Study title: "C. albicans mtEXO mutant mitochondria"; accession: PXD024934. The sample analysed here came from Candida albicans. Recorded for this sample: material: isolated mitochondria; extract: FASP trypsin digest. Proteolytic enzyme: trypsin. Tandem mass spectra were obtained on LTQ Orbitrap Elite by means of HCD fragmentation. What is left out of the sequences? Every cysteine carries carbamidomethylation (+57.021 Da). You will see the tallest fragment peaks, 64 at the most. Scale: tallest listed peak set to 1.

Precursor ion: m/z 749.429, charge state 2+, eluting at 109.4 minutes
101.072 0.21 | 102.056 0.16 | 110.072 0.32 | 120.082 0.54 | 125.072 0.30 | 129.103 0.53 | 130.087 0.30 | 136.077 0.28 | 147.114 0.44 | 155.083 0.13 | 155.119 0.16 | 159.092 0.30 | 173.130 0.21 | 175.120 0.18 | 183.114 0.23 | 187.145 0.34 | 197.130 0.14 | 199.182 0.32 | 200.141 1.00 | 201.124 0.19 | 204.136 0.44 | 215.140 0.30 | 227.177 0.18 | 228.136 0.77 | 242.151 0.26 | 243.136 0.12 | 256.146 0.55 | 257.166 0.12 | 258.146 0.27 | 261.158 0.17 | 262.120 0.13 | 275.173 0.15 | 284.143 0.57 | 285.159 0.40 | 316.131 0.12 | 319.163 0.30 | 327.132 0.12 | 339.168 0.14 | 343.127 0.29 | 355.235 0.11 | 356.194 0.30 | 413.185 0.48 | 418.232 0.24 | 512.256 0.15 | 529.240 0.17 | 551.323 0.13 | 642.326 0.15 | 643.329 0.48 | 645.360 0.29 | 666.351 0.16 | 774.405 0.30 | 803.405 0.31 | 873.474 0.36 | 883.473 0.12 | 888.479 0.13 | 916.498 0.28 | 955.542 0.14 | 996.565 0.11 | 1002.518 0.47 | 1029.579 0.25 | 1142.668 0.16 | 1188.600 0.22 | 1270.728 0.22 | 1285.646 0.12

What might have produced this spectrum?
NLGALLLHDYIQK (confidence 99%)

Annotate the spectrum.
101.072: imm(Q) | 110.072: imm(H) | 129.103: y1-H2O | 130.087: y1-NH3 | 136.077: imm(Y) | 147.114: y1 | 200.141: a2 | 228.136: b2 | 242.151: int(LGA) | 257.166: a3 | 258.146: y2-NH3 | 275.173: y2 | 285.159: b3 | 339.168: b4-NH3 | 355.235: int(LGAL) | 356.194: b4 | 529.240: int(LHDY) | 551.323: y4 | 666.351: y5 | 803.405: y6 | 916.498: y7 | 1029.579: y8 | 1142.668: y9 | 1270.728: y11
Likely co-fragmented peptide: ITPWEVEGAVVDGK, charge 2, m/z 750.40; its peaks: 204.136: y2 | 215.140: b2 | 319.163: y3 | 418.232: y4 | 645.360: y7 | 774.405: y8 | 873.474: y9 | 1002.518: y10 | 1188.600: y11 | 1285.646: y12